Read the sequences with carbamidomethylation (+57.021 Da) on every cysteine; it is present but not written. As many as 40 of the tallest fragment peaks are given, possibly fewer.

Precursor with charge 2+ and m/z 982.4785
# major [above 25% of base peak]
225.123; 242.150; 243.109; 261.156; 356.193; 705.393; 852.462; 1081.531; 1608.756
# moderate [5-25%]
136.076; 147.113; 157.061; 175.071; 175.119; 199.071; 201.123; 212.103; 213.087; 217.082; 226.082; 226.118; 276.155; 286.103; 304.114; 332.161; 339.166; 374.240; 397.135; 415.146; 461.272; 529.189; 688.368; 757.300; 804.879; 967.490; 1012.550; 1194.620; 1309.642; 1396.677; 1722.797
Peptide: IQNPDSDINDFPFSLNK
Probability correct: 0.99
PTMs: none
Formula: C87H130N22O30
Theoretical neutral mass: 1962.9323 Da
Explained intensity: 77%
Bonds covered: 13 of 16
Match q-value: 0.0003
Neutral mass: 1962.942 Da
Residues the ladder does not order: I1-Q2, P4-D5, P12-F13
Annotation: 147.113 (y_1) | 201.123 (SL internal) | 212.103 (NP internal) | 213.087 (PD internal) | 225.123 (b_2-NH3) | 242.150 (b_2) | 243.109 (QN internal) | 261.156 (y_2) | 332.161 (PFS internal) | 339.166 (b_3-NH3) | 356.193 (b_3) | 374.240 (y_3) | 415.146 (PDSD internal) | 461.272 (y_4) | 688.368 (y_6-NH3) | 705.393 (y_6) | 804.879 (y_14++) | 852.462 (y_7) | 967.490 (y_8) | 1081.531 (y_9) | 1194.620 (y_10) | 1309.642 (y_11) | 1396.677 (y_12) | 1608.756 (y_14) | 1722.797 (y_15)

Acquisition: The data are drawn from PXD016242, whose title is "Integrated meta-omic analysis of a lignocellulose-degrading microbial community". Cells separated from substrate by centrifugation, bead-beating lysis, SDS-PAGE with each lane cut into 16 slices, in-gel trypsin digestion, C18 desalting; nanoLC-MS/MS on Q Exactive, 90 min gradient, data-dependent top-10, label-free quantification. Sample details: organism: SEM1b microbial consortium (Ruminiclostridium thermocellum, Coprothermobacter proteolyticus, Methanothermobacter thermautotrophicus and others); material: cells from culture; medium: spruce cellulose medium; time: 23 h. The proteins underwent trypsin digestion. How were the spectra acquired? On Q Exactive, using HCD.